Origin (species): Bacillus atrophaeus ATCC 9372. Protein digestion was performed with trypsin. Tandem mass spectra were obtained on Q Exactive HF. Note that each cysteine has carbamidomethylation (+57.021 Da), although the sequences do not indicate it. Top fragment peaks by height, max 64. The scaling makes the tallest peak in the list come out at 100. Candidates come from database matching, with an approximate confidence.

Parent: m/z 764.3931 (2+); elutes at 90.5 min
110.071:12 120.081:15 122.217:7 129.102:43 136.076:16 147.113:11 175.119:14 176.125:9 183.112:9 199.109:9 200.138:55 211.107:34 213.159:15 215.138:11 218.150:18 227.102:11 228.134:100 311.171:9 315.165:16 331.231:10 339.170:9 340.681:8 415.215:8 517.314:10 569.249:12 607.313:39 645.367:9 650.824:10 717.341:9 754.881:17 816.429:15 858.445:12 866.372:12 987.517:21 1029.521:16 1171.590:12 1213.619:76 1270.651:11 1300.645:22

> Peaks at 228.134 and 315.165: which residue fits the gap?
The distance between the peaks is 87.031, which fits the residue mass of serine (S), 87.032.

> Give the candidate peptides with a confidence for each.
1) NLSPEENVQWLAK [very strong]

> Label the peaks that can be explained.
147.113 [y1+]; 218.150 [y2+]; 331.231 [y3+]; 517.314 [y4+]; 645.367 [y5+]; 987.517 [y8+]; 1213.619 [y10+]; 607.313 [y10++]; 1300.645 [y11+]; 650.824 [y11++]; 228.134 [b2+]; 315.165 [b3+]; 129.102 [y1-H2O+]; 211.107 [b2-NH3+]; 866.372 [b8-NH3+]; 200.138 [a2+]; 199.109 [PE-CO internal]; 227.102 [PE internal]

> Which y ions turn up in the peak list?
y1, y2, y3, y4, y5, y8, y10 and y11.

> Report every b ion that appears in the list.
b2 and b3.

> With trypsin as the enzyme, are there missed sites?
Zero missed sites.

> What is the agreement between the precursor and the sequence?
The computed m/z is 764.3937; the error is therefore -0.8 ppm.